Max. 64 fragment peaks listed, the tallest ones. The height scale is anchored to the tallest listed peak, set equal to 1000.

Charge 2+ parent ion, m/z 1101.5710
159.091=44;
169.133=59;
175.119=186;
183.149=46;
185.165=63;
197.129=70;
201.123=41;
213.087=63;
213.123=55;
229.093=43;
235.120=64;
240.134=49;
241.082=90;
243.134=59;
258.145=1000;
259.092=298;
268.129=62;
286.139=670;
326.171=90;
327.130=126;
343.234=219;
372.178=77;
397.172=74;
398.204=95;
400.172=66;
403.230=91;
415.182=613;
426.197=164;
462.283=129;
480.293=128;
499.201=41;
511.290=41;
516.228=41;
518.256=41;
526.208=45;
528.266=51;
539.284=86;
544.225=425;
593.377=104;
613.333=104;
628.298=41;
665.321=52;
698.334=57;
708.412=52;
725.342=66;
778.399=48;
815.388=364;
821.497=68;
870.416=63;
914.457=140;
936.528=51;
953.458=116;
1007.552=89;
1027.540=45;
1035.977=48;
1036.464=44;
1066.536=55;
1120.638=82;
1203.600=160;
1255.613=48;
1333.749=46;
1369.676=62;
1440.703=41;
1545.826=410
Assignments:
258.145,a2
286.139,b2
415.182,b3
544.225,b4
1545.826,y14
259.092,internal-EE
343.234,y3
426.197,internal-PDNV
462.283,y4-H2O
480.293,y4
327.130,internal-PDN
593.377,y5
241.082,internal-EE-H2O
326.171,internal-IPD
1007.552,y9
539.284,internal-PDNVI
1120.638,y10
372.178,internal-LEE
397.172,b3-H2O
197.129,internal-PV
235.120,internal-HP
213.087,internal-PD
268.129,b2-H2O
243.134,internal-LE
169.133,internal-PV-CO
1333.749,y12
516.228,a4
Call: [+57.0215]-DLEEIPDNVIADLDIHPVK (moderate, 65%) / D[+57.0215]LEEIPDNVIADLDIHPVK (very low, 5%)
Neutral mass: 2201.127 Da

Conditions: Species of origin: Escherichia coli. Protein digestion was performed with trypsin. The fragmentation method was HCD, and the measurements were made on Q Exactive.